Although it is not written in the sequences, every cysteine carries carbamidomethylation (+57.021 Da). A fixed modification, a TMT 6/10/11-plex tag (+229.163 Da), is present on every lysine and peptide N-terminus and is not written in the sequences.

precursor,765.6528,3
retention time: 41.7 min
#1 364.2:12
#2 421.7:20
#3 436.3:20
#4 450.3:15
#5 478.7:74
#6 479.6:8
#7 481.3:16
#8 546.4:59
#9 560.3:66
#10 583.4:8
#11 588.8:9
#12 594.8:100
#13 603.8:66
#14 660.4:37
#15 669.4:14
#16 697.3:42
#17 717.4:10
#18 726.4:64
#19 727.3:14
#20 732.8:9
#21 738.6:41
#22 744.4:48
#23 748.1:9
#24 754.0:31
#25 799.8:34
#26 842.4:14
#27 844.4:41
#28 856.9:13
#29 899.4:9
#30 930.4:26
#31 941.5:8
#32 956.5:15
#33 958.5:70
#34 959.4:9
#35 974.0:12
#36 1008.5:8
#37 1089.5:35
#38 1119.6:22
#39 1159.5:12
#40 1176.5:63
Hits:
#1 GGHMDDGGYSMNFNM[+15.9949]SSSR, 0.99
Molecular formula: C89[13C]4H140N27[15N]O34S3 | Precursor error: +0.5 ppm | Matched intensity: 81% | Cleavages seen: 13 of 18
Fragment ions: 364.2 is b5++, 421.7 is b6++, 436.3 is y4, 450.3 is b7++, 478.7 is b8++, 481.3 is b3, 560.3 is b9++, 583.4 is y5, 588.8 is y10++, 594.8 is b10-H2O++, 603.8 is b10++, 660.4 is b11-H2O++, 669.4 is b11++, 697.3 is y6, 717.4 is b12-H2O++, 726.4 is b12++, 799.8 is b13++, 842.4 is b6, 844.4 is y7, 856.9 is b14++, 899.4 is b7, 930.4 is b15++, 941.5 is y8-NH3, 956.5 is b8, 958.5 is y8, 959.4 is y8 isotope, 974.0 is b16++, 1008.5 is b17-H2O++, 1089.5 is y9, 1119.6 is b9, 1159.5 is y10-NH3, 1176.5 is y10

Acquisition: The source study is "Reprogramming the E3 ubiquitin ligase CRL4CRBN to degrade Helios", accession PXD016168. The sample is from Homo sapiens. Sample details: run type: fraction series; strain: Jurkat; material: cells; health: T-cell acute lymphoblastic leukemia cell line; time: 4 hours; tmt channels: vehicle (DMSO) x3, ALV1 1 µM, ALV2 1 µM; fraction: 23. Enzyme: trypsin. These are CID spectra acquired on Orbitrap Fusion Lumos. Fragment masses are of low resolution, good to about 0.5 m/z.